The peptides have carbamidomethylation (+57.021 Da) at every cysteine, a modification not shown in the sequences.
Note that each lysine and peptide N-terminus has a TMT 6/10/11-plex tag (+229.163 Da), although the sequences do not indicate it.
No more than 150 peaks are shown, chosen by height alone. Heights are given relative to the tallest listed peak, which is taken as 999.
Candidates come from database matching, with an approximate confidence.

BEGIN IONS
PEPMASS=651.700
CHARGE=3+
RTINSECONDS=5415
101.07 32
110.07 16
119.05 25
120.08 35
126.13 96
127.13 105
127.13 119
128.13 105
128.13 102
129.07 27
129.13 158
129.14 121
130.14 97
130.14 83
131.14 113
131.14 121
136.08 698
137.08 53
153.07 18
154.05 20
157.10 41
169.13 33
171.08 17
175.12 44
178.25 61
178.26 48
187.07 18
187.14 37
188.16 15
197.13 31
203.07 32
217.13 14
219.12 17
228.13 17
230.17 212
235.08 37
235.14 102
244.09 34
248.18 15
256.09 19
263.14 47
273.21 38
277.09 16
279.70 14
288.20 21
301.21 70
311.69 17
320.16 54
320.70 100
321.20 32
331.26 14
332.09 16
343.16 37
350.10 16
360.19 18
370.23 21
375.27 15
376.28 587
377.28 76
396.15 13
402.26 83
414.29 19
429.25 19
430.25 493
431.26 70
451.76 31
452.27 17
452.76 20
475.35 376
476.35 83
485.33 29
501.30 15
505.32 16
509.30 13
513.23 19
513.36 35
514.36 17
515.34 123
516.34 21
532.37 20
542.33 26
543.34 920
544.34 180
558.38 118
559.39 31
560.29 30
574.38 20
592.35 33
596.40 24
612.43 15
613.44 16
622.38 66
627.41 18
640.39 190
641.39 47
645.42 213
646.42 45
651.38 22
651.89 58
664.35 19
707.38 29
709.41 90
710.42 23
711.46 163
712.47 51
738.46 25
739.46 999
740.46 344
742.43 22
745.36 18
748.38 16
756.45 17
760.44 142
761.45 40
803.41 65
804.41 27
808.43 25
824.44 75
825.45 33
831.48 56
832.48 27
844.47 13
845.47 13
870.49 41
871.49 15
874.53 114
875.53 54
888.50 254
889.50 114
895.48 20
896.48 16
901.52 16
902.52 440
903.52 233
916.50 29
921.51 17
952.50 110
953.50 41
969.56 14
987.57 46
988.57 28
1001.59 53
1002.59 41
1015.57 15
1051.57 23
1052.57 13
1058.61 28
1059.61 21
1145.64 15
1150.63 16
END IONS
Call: AQ[Deamidated]IPVYVGADSM[Oxidation]VK, 99%
Mods: deamidation on Q2 and oxidation on M12; Calculated mass: 1952.0694 Da; Explained intensity: 86%; Bonds covered: 13 of 13; Precursor neutral mass: 1952.078 Da; Order taken from the database: none
Peak assignments:
mz,ion
739.46,b5
543.34,b3
136.08,imm(Y)
376.28,y1
430.25,b2
902.52,b6
475.35,y2
740.46,b5 M+1
888.50,y7-64
903.52,b6 M+1
645.42,y4-64
230.17,intact tag
640.39,b4
544.34,b3 M+1
711.46,a5
129.13,reporter
760.44,y5-64
515.34,a3
131.14,reporter
129.14,reporter
127.13,reporter
558.38,y3-64
889.50,y7-64 M+1
874.53,a6
131.14,reporter
952.50,y7
128.13,reporter
127.13,reporter
235.14,internal VY-28
128.13,reporter
130.14,reporter
126.13,reporter
709.41,y4
130.14,reporter
402.26,a2
476.35,y2 M+1
377.28,y1 M+1
824.44,y5
431.26,b2 M+1
301.21,b1
622.38,y3
831.48,y6-64
320.16,internal YVG
875.53,a6 M+1
1001.59,b7
137.08,imm(Y) M+1
712.47,a5 M+1
641.39,b4 M+1
263.14,internal VY
987.57,y8-64
646.42,y4-64 M+1
1002.59,b7 M+1
953.50,y7 M+1
157.10,internal VG
761.45,y5-64 M+1
273.21,a1
343.16,internal VGAD
235.08,internal SM[Oxidation]
244.09,internal GAD
825.45,y5 M+1
169.13,internal PV-28
101.07,internal GA-28
203.07,internal DS
197.13,internal PV
559.39,y3-64 M+1
988.57,y8-64 M+1
1058.61,b8
832.48,y6-64 M+1
129.07,internal GA
1051.57,y8
710.42,y4 M+1
516.34,a3 M+1
1059.61,b8 M+1
895.48,y6
360.19,internal PVY
187.07,internal AD
311.69,y3^2+
228.13,internal VGA
332.09,internal DSM[Oxidation]-18
350.10,internal DSM[Oxidation]
1150.63,y9-64
896.48,y6 M+1
279.70,y3-64^2+
1052.57,y8 M+1

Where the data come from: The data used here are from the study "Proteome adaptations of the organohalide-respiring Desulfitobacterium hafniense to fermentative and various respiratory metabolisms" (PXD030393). Biological source: Desulfitobacterium hafniense DCB-2. Enzyme: trypsin. Acquired on Orbitrap Fusion Lumos with HCD.